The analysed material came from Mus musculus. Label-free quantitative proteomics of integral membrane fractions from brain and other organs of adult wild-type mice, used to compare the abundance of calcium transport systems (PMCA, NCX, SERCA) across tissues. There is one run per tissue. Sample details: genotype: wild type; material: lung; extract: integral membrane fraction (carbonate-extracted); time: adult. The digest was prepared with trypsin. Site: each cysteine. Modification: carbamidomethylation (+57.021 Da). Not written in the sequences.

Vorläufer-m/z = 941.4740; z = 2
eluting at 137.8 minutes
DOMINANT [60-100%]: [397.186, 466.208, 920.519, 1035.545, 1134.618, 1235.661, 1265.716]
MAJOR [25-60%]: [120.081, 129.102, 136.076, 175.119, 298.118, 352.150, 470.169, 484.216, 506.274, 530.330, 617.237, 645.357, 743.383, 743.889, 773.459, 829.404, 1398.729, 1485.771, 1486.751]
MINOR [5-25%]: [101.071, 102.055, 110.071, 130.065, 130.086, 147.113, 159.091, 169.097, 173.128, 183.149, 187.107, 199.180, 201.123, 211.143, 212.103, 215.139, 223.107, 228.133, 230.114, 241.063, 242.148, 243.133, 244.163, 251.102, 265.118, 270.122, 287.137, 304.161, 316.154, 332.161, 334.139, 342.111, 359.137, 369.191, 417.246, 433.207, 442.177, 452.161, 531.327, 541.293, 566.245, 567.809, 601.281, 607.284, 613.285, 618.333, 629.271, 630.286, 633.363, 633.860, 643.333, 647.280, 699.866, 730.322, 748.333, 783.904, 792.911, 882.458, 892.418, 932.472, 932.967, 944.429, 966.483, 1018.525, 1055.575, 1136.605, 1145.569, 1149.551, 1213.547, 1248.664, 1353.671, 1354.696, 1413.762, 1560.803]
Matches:
#1 (-17.03)-QWVSYTVDFKDILER - near certain
PTMs: cyclisation to pyroglutamate on the N-terminus | Molecular formula: C88H128N20O26 | Monoisotopic mass: 1880.9309 Da | Mass error: +1.4 ppm | Intensity explained: 65% | Cleavages seen: 13 of 14 | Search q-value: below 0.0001 | Protein: Sortilin (Sort1, Q6PHU5) | Residues: 594-608 | Protein's organism: Mus musculus | Stretches of unproven order: Q1-W2
Peak identities: {"Q immonium": 101.071, "E immonium": 102.055, "F immonium": 120.081, "Y immonium": 136.076, "W immonium": 159.091, "internal VS-18": 169.097, "internal TV-28": 173.128, "y1": 175.119, "internal VS": 187.107, "internal TV": 201.123, "internal LE-28": 215.139, "internal SY-28": 223.107, "internal LE": 243.133, "internal SY": 251.102, "internal YT": 265.118, "a2": 270.122, "y2-17": 287.137, "b2": 298.118, "y2": 304.161, "internal SYT-18": 334.139, "internal SYT": 352.150, "a3": 369.191, "b3": 397.186, "y3": 417.246, "b4-18": 466.208, "b4": 484.216, "y4": 530.330, "y9(2+)": 567.809, "y10(2+)": 618.333, "b5-18": 629.271, "y5": 645.357, "b5": 647.280, "y11(2+)": 699.866, "b6-18": 730.322, "y12(2+)": 743.383, "y12(2+) isotope": 743.889, "b6": 748.333, "y6": 773.459, "y13-18(2+)": 783.904, "y13(2+)": 792.911, "y7": 920.519, "prec-18(2+)": 932.472, "prec-17(2+)": 932.967, "y8-17": 1018.525, "y8": 1035.545, "y9": 1134.618, "y10": 1235.661, "y11": 1398.729, "y12": 1485.771}